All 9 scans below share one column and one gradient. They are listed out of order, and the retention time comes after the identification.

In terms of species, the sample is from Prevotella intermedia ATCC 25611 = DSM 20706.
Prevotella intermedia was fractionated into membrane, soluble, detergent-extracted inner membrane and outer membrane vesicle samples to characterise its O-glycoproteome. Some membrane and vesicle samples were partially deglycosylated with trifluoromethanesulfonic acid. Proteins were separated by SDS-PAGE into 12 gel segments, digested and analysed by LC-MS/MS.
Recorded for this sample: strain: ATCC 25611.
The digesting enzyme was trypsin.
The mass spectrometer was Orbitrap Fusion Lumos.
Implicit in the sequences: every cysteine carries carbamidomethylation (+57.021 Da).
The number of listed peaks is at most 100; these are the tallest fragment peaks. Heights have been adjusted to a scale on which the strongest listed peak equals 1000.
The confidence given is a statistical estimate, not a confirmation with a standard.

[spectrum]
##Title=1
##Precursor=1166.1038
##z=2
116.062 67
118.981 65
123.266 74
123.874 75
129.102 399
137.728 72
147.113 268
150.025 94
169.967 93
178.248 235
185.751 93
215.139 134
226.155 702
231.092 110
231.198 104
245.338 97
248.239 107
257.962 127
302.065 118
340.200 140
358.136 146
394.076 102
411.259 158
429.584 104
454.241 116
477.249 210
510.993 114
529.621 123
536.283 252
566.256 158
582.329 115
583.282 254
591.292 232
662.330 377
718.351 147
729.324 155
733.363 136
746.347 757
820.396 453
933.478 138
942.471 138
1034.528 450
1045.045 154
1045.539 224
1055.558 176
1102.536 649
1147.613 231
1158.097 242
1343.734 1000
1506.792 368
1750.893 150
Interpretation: ELPKNNEYPVITISAANAQMK, 99%
Annotation: 129.102 y1-H2O, 147.113 y1, 215.139 a2, 340.200 internal PKN, 358.136 internal NNE, 411.259 internal PVIT, 454.241 internal PKNN, 477.249 y4, 582.329 b5, 583.282 internal PKNNE, 591.292 y5, 662.330 y6, 733.363 y7, 746.347 internal PKNNEY, 820.396 y8, 933.478 y9, 1034.528 y10, 1045.045 y19++, 1045.539 y19++ 13C, 1147.613 y11, 1343.734 y13, 1506.792 y14
Recorded at 38.2 min

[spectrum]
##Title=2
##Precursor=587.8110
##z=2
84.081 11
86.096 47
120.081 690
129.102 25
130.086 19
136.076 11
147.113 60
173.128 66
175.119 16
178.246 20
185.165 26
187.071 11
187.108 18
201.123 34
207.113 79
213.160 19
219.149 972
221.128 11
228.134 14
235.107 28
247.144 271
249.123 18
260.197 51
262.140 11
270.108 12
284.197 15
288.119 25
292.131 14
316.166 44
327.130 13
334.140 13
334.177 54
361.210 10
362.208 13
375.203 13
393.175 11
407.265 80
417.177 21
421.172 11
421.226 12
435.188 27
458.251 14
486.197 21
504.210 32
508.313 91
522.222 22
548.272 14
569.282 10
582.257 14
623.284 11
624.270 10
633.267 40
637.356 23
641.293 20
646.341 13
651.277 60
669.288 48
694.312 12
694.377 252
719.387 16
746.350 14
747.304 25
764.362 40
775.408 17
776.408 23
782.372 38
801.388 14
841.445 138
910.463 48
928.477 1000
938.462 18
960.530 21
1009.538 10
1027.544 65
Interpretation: FVSFGETFLK, 99%
Annotation: 84.081 immonium K-NH3, 86.096 immonium L/I, 120.081 immonium F, 129.102 y1-H2O, 130.086 y1-NH3, 147.113 y1, 187.071 internal GE, 187.108 internal VS, 207.113 internal SF-CO, 219.149 a2, 221.128 internal TF-CO, 235.107 internal SF, 247.144 b2, 249.123 internal TF, 260.197 y2, 270.108 internal GET-H2O, 288.119 internal GET, 292.131 internal SFG, 316.166 b3-H2O, 334.140 internal FGE, 334.177 b3, 362.208 internal TFL, 407.265 y3, 421.172 internal SFGE, 421.226 y7++, 435.188 internal FGET, 508.313 y4, 637.356 y5, 694.377 y6, 841.445 y7, 910.463 y8-H2O, 928.477 y8, 1009.538 y9-H2O, 1027.544 y9
Recorded at 44.2 min

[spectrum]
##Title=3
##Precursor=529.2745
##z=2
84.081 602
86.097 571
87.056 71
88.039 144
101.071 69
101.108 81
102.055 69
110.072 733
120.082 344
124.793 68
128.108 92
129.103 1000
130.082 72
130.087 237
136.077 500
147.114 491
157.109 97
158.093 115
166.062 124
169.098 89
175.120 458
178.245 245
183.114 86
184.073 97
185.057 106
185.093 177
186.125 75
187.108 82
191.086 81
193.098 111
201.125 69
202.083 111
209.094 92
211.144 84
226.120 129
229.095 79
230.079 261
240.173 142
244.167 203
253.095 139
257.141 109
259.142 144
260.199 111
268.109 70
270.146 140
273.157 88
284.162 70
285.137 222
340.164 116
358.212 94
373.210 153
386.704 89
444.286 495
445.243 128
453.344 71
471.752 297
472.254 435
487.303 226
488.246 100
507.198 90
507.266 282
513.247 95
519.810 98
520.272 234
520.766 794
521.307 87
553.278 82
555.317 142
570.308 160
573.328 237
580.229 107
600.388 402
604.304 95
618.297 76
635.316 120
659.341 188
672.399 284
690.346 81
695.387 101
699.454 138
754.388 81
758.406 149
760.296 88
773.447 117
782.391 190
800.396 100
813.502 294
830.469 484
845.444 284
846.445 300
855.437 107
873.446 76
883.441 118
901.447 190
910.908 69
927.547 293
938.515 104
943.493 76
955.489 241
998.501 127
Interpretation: RTTEFFTR, 99%
Annotation: 102.055 immonium E, 120.082 immonium F, 157.109 y1-H2O, 158.093 y1-NH3, 175.120 y1, 259.142 y2-NH3, 488.246 b4, 520.272 p-H2O++, 520.766 p-NH3++, 553.278 y4-NH3, 570.308 y4, 618.297 b5-NH3, 635.316 b5, 782.391 b6, 800.396 y6, 855.437 a7, 883.441 b7, 901.447 y7
Likely co-fragmented peptide: IPSVSAQPEK, 2+, precursor 528.29. Ions: 147.114 y1, 211.144 b2, 373.210 y3, 555.317 b6, 659.341 y6, 758.406 y7, 845.444 y8
Recorded at 23.9 min

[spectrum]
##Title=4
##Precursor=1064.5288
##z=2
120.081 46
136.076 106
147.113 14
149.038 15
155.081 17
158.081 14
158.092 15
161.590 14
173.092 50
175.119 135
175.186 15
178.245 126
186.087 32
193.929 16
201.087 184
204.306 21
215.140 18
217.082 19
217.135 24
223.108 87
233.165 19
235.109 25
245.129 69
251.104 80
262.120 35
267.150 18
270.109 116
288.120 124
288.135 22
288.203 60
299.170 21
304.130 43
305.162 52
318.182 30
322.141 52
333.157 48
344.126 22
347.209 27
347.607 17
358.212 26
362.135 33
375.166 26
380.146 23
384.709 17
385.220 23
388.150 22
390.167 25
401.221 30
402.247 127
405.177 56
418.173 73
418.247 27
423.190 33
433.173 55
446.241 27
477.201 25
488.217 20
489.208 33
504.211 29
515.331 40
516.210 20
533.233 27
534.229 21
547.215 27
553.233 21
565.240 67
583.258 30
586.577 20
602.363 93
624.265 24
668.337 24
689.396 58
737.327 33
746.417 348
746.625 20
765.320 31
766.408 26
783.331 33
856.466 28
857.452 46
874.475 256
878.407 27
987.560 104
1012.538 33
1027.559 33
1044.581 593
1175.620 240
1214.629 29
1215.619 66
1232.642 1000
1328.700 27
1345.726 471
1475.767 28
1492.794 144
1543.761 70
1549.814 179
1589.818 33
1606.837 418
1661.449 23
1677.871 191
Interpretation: AESYAGGFLGMGLQGSSINIR, 99%
Annotation: 120.081 immonium F, 136.076 immonium Y, 158.092 y1-NH3, 173.092 a2, 175.119 y1, 186.087 internal QG, 201.087 b2, 217.082 internal ES, 223.108 internal SY-CO, 235.109 internal YA, 251.104 internal SY, 262.120 internal GGF, 270.109 b3-H2O, 288.120 b3, 288.203 y2, 299.170 internal GLQ, 304.130 internal SYA-H2O, 318.182 internal GFL, 322.141 internal SYA, 333.157 internal AGGF, 362.135 internal ESY-H2O, 380.146 internal ESY, 385.220 y3-NH3, 402.247 y3, 433.173 b4-H2O, 504.211 b5-H2O, 515.331 y4, 602.363 y5, 689.396 y6, 746.417 y7, 765.320 b8-H2O, 766.408 y15-H2O++, 783.331 b8, 856.466 y8-H2O, 857.452 y8-NH3, 874.475 y8, 878.407 b9-H2O, 987.560 y9, 1027.559 y10-NH3, 1044.581 y10, 1175.620 y11, 1214.629 y12-H2O, 1215.619 y12-NH3, 1232.642 y12, 1328.700 y13-NH3, 1345.726 y13, 1475.767 y14-NH3, 1492.794 y14, 1549.814 y15, 1589.818 y16-NH3, 1606.837 y16, 1677.871 y17
Recorded at 48.8 min

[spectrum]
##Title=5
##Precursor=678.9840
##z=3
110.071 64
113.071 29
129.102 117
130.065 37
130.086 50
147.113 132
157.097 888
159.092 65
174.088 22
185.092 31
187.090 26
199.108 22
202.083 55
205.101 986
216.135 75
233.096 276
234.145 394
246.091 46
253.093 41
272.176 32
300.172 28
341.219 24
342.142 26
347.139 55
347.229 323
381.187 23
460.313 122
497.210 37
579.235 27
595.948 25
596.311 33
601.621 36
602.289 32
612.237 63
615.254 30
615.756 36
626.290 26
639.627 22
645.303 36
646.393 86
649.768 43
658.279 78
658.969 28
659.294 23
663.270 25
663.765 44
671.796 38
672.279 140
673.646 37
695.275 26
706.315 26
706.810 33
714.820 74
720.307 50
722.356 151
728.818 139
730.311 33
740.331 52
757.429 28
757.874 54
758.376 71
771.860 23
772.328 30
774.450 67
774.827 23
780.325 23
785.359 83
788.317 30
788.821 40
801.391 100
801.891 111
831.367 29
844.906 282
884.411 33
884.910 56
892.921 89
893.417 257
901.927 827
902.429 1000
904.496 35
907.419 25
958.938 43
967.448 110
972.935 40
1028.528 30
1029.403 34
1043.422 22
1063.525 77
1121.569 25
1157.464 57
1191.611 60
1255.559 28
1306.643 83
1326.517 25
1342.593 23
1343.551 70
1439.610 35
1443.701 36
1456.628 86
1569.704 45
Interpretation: TMNSSAHDKCEQWIISK, 99%
Annotation: 110.071 immonium H, 129.102 y1-H2O, 130.086 y1-NH3, 147.113 y1, 159.092 immonium W, 174.088 internal NS-CO, 202.083 internal NS, 205.101 a2, 216.135 y2-H2O, 233.096 b2, 234.145 y2, 246.091 internal MN, 253.093 internal HD, 272.176 internal WI-CO, 300.172 internal WI, 347.139 b3, 347.229 y3, 381.187 internal HDK, 460.313 y4, 596.311 y9++, 601.621 y15+++, 645.303 y16+++, 646.393 y5, 695.275 b12++, 722.356 y11++, 757.429 y6-NH3, 757.874 y12++, 758.376 y12++ 13C, 774.450 y6, 788.317 b13++, 788.821 b13++ 13C, 801.391 y13++, 801.891 y13++ 13C, 844.906 y14++, 892.921 y15-H2O++, 893.417 y15-NH3++, 901.927 y15++, 902.429 y15++ 13C, 958.938 y16-NH3++, 967.448 y16++, 1063.525 y8, 1191.611 y9, 1306.643 y10, 1443.701 y11
Recorded at 25.1 min

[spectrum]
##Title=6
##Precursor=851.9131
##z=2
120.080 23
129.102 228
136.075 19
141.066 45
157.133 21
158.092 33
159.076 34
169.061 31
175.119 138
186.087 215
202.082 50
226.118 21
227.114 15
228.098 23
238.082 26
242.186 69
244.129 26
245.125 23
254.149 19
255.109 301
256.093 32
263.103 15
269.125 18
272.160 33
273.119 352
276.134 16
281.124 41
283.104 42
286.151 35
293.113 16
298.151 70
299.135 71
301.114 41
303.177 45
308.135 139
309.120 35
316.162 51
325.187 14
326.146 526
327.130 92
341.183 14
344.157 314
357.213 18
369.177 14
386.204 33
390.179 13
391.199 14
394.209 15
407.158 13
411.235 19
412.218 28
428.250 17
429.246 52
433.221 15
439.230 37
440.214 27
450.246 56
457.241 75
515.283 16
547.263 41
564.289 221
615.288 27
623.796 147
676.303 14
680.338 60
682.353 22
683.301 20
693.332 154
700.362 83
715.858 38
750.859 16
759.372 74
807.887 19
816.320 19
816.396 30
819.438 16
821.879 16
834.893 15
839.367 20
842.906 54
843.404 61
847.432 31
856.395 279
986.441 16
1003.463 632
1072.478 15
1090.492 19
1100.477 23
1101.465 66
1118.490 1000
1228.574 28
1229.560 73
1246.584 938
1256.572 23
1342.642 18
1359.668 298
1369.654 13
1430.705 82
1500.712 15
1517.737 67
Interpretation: ANSAIKDFYENFQR, 99%
Annotation: 120.080 immonium F, 136.075 immonium Y, 141.066 internal SA-H2O, 158.092 a2, 159.076 internal SA, 169.061 b2-NH3, 175.119 y1, 186.087 b2, 202.082 internal NS, 242.186 internal IK, 244.129 internal KD, 245.125 a3, 254.149 internal SAI-H2O, 255.109 b3-H2O, 256.093 b3-NH3, 263.103 internal DF, 272.160 internal SAI, 273.119 b3, 276.134 internal FQ, 286.151 y2-NH3, 293.113 internal YE, 303.177 y2, 316.162 a4, 326.146 b4-H2O, 327.130 b4-NH3, 344.157 b4, 357.213 internal IKD, 386.204 internal NSAI, 390.179 internal NFQ, 391.199 internal KDF, 407.158 internal YEN, 428.250 internal AIKD, 429.246 a5, 433.221 y3-NH3, 439.230 b5-H2O, 440.214 b5-NH3, 450.246 y3, 457.241 b5, 547.263 y4-NH3, 564.289 y4, 615.288 y9-NH3++, 623.796 y9++, 676.303 y5-NH3, 680.338 y10++, 682.353 b7-H2O, 693.332 y5, 700.362 b7, 715.858 y11++, 750.859 y12-NH3++, 759.372 y12++, 807.887 y13-NH3++, 816.396 y13++, 819.438 a8, 839.367 y6-NH3, 842.906 p-H2O++, 843.404 p-NH3++, 847.432 b8, 856.395 y6, 986.441 y7-NH3, 1003.463 y7, 1100.477 y8-H2O, 1101.465 y8-NH3, 1118.490 y8, 1228.574 y9-H2O, 1229.560 y9-NH3, 1246.584 y9, 1342.642 y10-NH3, 1359.668 y10, 1430.705 y11, 1500.712 y12-NH3, 1517.737 y12
Recorded at 35.8 min

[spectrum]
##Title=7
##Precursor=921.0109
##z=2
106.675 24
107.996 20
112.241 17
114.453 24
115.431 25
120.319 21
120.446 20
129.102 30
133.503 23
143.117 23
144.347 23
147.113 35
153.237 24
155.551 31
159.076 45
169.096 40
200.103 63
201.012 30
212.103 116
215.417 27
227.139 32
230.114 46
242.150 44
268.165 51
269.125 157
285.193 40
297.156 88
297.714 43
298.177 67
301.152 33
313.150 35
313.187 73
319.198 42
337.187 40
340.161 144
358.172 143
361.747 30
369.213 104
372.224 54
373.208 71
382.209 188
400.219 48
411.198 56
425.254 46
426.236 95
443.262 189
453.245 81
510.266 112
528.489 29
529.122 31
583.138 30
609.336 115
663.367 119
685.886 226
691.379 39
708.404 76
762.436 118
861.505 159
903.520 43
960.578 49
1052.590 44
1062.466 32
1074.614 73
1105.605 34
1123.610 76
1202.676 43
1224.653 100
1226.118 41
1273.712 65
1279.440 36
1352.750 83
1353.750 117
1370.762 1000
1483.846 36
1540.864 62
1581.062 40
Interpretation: ASAAGLPAQNVVVSEKATK, 99%
Annotation: 129.102 y1-H2O, 147.113 y1, 159.076 b2, 169.096 internal PA, 200.103 internal AQ, 212.103 b3-H2O, 230.114 b3, 242.150 internal AGL, 268.165 internal GLP, 297.156 internal PAQ, 301.152 b4, 313.187 internal NVV, 319.198 y3, 340.161 b5-H2O, 358.172 b5, 411.198 internal PAQN, 453.245 b6-H2O, 510.266 internal PAQNV, 609.336 internal PAQNVV, 663.367 y6, 685.886 y13++, 762.436 y7, 861.505 y8, 960.578 y9, 1074.614 y10, 1202.676 y11, 1273.712 y12, 1352.750 y13-H2O, 1353.750 y13-NH3, 1370.762 y13, 1483.846 y14, 1540.864 y15
Recorded at 27.2 min

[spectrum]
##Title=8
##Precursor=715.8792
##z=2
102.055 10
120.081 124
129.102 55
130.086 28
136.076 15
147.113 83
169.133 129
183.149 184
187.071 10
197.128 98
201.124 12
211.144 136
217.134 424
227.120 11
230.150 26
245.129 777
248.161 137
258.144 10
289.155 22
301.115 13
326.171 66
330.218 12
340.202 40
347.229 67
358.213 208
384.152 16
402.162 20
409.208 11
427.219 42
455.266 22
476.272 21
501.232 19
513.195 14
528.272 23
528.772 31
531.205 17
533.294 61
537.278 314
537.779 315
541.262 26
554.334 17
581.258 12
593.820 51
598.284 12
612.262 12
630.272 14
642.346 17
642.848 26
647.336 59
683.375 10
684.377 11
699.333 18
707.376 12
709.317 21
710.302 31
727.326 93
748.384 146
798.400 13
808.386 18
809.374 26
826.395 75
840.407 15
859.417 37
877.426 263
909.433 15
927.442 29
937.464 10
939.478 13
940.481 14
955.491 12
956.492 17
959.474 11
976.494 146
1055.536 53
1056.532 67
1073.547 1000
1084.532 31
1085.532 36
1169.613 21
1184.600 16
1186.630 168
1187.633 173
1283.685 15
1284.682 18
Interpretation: FPLPVETNGEVTK, 99%
Annotation: 102.055 immonium E, 120.081 immonium F, 129.102 y1-H2O, 130.086 y1-NH3, 147.113 y1, 169.133 internal PV-CO, 183.149 internal PL-CO, 187.071 internal GE, 197.128 internal PV, 201.124 internal VT, 211.144 internal PL, 217.134 a2, 227.120 b2-H2O, 230.150 y2-H2O, 245.129 b2, 248.161 y2, 301.115 internal NGE, 326.171 internal PVE, 330.218 a3, 340.202 b3-H2O, 347.229 y3, 358.213 b3, 402.162 internal ETNG, 427.219 internal PVET, 455.266 b4, 476.272 y4, 528.272 y10-H2O++, 528.772 y10-H2O++ 13C, 533.294 y5, 537.278 y10++, 537.779 y10++ 13C, 541.262 internal PVETN, 554.334 b5, 593.820 y11++, 598.284 internal PVETNG, 642.346 y12++, 642.848 y12++ 13C, 647.336 y6, 683.375 b6, 748.384 y7, 859.417 y8-H2O, 877.426 y8, 955.491 b9, 959.474 y9-NH3, 976.494 y9, 1055.536 y10-H2O, 1056.532 a10, 1073.547 y10, 1084.532 b10, 1085.532 b10 13C, 1169.613 y11-NH3, 1186.630 y11, 1187.633 y11 13C, 1283.685 y12, 1284.682 y12 13C
Recorded at 38.0 min

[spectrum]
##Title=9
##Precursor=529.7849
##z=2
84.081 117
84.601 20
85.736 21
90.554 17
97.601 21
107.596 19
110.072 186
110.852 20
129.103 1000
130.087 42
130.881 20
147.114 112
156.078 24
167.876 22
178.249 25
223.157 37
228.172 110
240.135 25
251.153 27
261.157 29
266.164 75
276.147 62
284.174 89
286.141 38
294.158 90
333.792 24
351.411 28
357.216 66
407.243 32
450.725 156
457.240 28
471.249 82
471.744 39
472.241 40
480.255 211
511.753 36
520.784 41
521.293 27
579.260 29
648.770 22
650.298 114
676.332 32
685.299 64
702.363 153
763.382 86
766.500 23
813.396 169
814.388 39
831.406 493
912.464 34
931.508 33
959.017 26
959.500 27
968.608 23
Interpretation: VKEGDFVHK, 99%
Annotation: 84.081 immonium K-NH3, 110.072 immonium H, 129.103 y1-H2O, 130.087 y1-NH3, 147.114 y1, 228.172 b2, 266.164 y2-H2O, 284.174 y2, 357.216 b3, 471.249 y8-H2O++, 471.744 y8-NH3++, 472.241 y8-NH3++ 13C, 480.255 y8++, 520.784 p-H2O++, 676.332 b6, 702.363 y6, 813.396 y7-H2O, 831.406 y7, 912.464 b8, 959.500 y8
Recorded at 19.1 min